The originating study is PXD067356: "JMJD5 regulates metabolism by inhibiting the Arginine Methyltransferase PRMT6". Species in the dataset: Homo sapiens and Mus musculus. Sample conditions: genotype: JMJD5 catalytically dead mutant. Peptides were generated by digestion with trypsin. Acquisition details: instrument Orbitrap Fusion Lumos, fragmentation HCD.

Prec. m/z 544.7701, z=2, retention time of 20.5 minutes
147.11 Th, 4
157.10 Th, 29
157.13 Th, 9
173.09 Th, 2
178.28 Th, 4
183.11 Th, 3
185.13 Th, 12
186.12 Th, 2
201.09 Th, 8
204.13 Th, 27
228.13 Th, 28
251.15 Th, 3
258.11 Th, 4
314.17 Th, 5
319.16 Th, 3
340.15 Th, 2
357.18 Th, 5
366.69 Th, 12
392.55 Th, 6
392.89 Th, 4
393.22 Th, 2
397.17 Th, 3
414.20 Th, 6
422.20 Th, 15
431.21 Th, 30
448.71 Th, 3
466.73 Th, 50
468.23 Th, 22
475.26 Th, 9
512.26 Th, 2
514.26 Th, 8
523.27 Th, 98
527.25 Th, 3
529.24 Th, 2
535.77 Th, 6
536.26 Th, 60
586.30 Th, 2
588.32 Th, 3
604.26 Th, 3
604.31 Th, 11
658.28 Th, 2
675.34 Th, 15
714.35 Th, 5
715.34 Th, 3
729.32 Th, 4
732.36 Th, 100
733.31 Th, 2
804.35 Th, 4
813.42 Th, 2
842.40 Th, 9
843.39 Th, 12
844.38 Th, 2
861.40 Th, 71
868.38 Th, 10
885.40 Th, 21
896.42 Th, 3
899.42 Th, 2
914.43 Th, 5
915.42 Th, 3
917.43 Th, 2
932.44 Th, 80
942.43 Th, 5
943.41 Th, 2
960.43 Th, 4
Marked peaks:
y1	147.11
y2	204.13
y3	319.16
y4	475.26
y5	604.31
y6	675.34
y7	732.36
y7²⁺	366.69
y8	861.40
y8²⁺	431.21
y9	932.44
y9²⁺	466.73
b1	157.10
b2	228.13
b3	357.18
b4	414.20
b8	885.40
b9	942.43
y2-H2O	186.12
y5-H2O	586.30
y7-H2O	714.35
y7-NH3	715.34
y8-H2O	843.39
y8-NH3	844.38
y8-H2O²⁺	422.20
y9-H2O	914.43
y9-NH3	915.42
b8-NH3	868.38
parent-H2O²⁺	535.77
parent-NH3²⁺	536.26
internal AE-CO	173.09
internal AE	201.09
internal AEG	258.11
Call: (carb)-LAEGAERDGK [high]
Formula: C43H73N15O18
Share of listed intensity explained: 73%
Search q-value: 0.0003
Precursor neutral mass: 1087.526 Da